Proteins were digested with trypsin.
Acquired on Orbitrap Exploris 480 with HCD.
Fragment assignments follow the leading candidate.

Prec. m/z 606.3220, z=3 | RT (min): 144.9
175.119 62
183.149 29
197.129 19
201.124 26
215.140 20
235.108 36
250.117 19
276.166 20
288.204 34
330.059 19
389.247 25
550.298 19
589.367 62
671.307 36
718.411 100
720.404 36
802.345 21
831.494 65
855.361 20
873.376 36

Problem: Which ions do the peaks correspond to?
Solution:
  175.12 y1
  197.13 internal LT-H2O
  201.12 internal SL
  215.14 internal LT
  276.17 y2
  389.25 y3
  589.37 y5
  671.31 b6
  718.41 y6
  802.35 b7
  831.49 y7
  855.36 b8-H2O
  873.38 b8

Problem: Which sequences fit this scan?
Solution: TPQTQDMALIESLLTR, probability 99%

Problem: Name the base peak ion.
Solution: m/z 718.411 is y6: the last 6 residues (ESLLTR), charge 1+.